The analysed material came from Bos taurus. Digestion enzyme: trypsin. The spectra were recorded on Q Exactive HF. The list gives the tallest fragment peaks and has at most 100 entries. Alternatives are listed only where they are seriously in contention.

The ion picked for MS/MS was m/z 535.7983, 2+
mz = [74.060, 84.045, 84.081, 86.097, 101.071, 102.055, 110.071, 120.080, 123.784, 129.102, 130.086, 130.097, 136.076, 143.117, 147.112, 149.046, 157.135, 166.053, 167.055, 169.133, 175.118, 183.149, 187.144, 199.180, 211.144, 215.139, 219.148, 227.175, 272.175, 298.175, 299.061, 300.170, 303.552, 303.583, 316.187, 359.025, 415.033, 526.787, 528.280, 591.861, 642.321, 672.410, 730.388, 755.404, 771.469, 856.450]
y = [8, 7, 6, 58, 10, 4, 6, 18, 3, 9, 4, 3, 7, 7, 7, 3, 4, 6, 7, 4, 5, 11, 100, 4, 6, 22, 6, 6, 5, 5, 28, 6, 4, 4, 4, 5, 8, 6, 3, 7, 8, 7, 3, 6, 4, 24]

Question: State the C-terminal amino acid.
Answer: It is lysine (K).

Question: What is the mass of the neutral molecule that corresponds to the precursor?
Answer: 1069.582 Da, the result of (m/z minus 1.00728) times 2.

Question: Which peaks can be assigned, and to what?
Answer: 147.11 y1, 528.28 y4, 642.32 y5, 755.40 y6, 856.45 y7, 215.14 b2, 316.19 b3, 129.10 y1-H2O, 130.09 y1-NH3, 298.18 b3-H2O, 74.06 a1, 187.14 a2, 526.79 precursor-H2O++, 84.08 Imm-K-NH3, 86.10 Imm-L/I, 120.08 Imm-F

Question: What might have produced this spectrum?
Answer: TLTINSFFK
Chance of being right: 99%

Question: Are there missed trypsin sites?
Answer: No.

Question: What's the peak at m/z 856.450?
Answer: The signal at m/z 856.450 corresponds to y7, namely the last 7 residues (TINSFFK), charge 1+.

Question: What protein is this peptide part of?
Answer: Dedicator of cytokinesis 8 (DOCK8, E1BNA6), residues 493 to 501.

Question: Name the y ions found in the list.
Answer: y1, y4, y5, y6 and y7.